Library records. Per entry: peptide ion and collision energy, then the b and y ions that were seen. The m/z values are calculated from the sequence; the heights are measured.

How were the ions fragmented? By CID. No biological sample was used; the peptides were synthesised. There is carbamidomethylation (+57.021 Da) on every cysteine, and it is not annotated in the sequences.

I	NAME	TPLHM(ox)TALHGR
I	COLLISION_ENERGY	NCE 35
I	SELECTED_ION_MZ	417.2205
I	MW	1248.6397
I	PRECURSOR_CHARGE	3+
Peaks
175.119, int 2 y1
185.103, int 22 y3^2
199.108, int 13 b2
232.140, int 22 y2
241.645, int 11 y4^2
277.164, int 4 y5^2
298.647, int 4 b5^2
312.192, int 13 b3
327.688, int 7 y6^2
349.171, int 11 b6^2
369.199, int 72 y3
401.205, int 30 y7^2
441.231, int 4 b8^2
449.251, int 7 b4
469.735, int 100 y8^2
482.283, int 59 y4
509.761, int 7 b9^2
526.277, int 70 y9^2
553.320, int 11 y5
574.803, int 41 y10^2
596.286, int 2 b5
654.368, int 9 y6
768.371, int 9 b7
801.404, int 4 y7
881.455, int 4 b8
$$$$

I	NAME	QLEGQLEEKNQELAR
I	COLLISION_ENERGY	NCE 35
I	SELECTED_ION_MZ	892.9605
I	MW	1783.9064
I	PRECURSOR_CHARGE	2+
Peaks
707.868, int 100 y12^2
730.384, int 80 y6
772.389, int 60 y13^2
828.931, int 20 y14^2
858.479, int 80 y7
987.522, int 80 y8
1116.564, int 80 y9
1229.648, int 40 y10
1414.729, int 20 y12
$$$$

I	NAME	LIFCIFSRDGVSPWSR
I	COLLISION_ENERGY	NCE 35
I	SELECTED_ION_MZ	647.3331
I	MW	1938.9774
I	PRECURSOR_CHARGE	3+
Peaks
227.175, int 9 b2
262.151, int 2 y2
273.145, int 6 y4^2
316.661, int 13 y5^2
366.195, int 1 y6^2
374.244, int 3 b3
394.706, int 4 y7^2
448.230, int 5 y3
519.284, int 10 b8^2
530.270, int 5 y9^2
534.274, int 7 b4
545.283, int 34 y4
573.786, int 8 y10^2
576.797, int 10 b9^2
605.308, int 34 b10^2
632.315, int 97 y5
654.842, int 14 b11^2
698.358, int 25 b12^2
703.862, int 5 y12^2
731.383, int 8 y6
746.884, int 2 b13^2
783.878, int 11 y13^2
788.405, int 13 y7
794.427, int 3 b6
839.924, int 3 b14^2
857.412, int 100 y14^2
881.459, int 25 b7
883.440, int 3 b15^2
903.432, int 7 y8
913.954, int 5 y15^2
1152.587, int 1 b9
1209.609, int 8 b10
1308.677, int 3 b11
1395.709, int 2 b12
$$$$

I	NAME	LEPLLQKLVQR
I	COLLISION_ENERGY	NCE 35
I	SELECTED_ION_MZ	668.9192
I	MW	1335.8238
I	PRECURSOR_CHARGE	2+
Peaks
243.134, int 1 b2
303.178, int 1 y2
402.246, int 3 y3
442.787, int 3 y7^2
453.271, int 1 b4
499.329, int 1 y8^2
515.330, int 5 y4
547.856, int 100 y9^2
566.355, int 3 b5
612.377, int 2 y10^2
643.425, int 5 y5
694.413, int 1 b6
771.484, int 8 y6
884.568, int 6 y7
935.592, int 1 b8
1094.704, int 7 y9
$$$$

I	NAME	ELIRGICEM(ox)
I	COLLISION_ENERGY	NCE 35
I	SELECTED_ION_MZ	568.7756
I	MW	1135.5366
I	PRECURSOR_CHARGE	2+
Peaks
166.053, int 6 y1
243.134, int 6 b2
295.096, int 21 y2
356.218, int 2 b3
447.712, int 6 y7^2
455.126, int 100 y3
486.253, int 2 b8^2
504.254, int 1 y8^2
512.319, int 17 b4
625.232, int 20 y5
682.425, int 44 b6
781.333, int 29 y6
842.455, int 21 b7
894.417, int 13 y7
971.498, int 18 b8
$$$$

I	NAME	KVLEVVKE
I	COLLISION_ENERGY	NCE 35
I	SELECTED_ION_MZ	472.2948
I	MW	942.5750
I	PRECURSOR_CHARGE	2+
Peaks
148.060, int 11 y1
228.171, int 15 b2
276.155, int 34 y2
341.255, int 7 b3
375.224, int 16 y3
398.768, int 6 b7^2
408.247, int 22 y7^2
569.366, int 22 b5
603.335, int 17 y5
668.434, int 100 b6
716.419, int 88 y6
796.529, int 35 b7
815.487, int 66 y7
$$$$

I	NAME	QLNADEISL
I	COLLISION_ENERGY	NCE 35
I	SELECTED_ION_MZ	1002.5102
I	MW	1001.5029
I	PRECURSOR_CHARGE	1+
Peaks
356.193, int 1 b3
427.230, int 5 b4
542.257, int 10 b5
576.288, int 2 y5
647.325, int 1 y6
671.299, int 29 b6
761.368, int 9 y7
784.384, int 100 b7
871.416, int 43 b8
$$$$

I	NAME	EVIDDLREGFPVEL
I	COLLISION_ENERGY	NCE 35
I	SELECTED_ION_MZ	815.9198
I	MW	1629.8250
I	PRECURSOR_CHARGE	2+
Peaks
261.145, int 2 y2
457.266, int 47 y4
473.753, int 2 y8^2
530.295, int 2 y9^2
572.256, int 5 b5
587.791, int 3 b10^2
604.334, int 9 y5
636.317, int 7 b11^2
645.322, int 2 y11^2
661.356, int 3 y6
685.340, int 18 b6
701.864, int 5 y12^2
750.372, int 45 b13^2
751.398, int 4 y13^2
790.398, int 5 y7
841.441, int 7 b7
946.499, int 7 y8
970.484, int 5 b8
1027.505, int 12 b9
1059.583, int 2 y9
1174.610, int 100 y10
1289.637, int 4 y11
1370.695, int 10 b12
1402.721, int 5 y12
$$$$